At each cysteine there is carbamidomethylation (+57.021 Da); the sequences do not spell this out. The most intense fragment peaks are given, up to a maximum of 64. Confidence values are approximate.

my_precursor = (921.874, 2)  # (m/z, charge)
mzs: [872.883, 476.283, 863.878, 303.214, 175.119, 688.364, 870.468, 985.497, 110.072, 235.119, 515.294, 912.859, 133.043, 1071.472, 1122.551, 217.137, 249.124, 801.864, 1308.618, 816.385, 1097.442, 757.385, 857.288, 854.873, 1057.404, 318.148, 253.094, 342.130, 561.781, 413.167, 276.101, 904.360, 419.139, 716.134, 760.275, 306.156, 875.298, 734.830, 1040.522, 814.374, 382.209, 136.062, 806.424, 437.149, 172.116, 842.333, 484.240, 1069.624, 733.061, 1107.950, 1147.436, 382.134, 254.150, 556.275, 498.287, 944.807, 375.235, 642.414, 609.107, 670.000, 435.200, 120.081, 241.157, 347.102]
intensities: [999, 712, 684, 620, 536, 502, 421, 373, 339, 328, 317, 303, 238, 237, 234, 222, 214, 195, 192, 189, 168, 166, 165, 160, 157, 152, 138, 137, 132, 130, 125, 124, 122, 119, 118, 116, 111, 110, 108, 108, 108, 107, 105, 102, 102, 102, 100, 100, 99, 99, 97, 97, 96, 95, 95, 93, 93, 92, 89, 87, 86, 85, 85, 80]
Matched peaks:
mz,ion
175.12,y1
375.24,y3
476.28,y4
688.36,y6
437.15,b3
760.28,b6
875.30,b7
757.39,y7-H3PO4
870.47,y8-H3PO4
985.50,y9-H3PO4
1122.55,y10-H3PO4
561.78,y10-H3PO4++
1308.62,y12-H3PO4
734.83,y13-H3PO4++
419.14,b3-H2O
857.29,b7-H2O
1057.40,b9-H3PO4
249.12,a2
872.88,precursor-H3PO4++
912.86,precursor-H2O++
253.09,int. DH
347.10,int. CAD
110.07,H immonium
120.08,F immonium
133.04,C(cam) immonium
Possible peptides:
1. EFCADHDIS[Phospho]PDTSLR: firm, 99%
Monoisotopic mass: 1841.7291 Da
Explained intensity: 52%
Backbone bonds with an ion: 7 of 14
Source protein: MKIAA3013 protein (Scaf11, Q6ZPE9)
Position in protein: 517-531
Species: Mus musculus
Neutral mass: 1841.733 Da
Order taken from the database: E1-C3, A4-H6, I8-S9, P10-D11, S13-L14

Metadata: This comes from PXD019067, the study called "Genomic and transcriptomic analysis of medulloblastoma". In terms of species, the sample is from Mus musculus. Sample details: material: cerebellar neural progenitor cells (primary culture); extract: phosphopeptides. Proteolysis was carried out with trypsin. Recorded on LTQ Orbitrap Elite.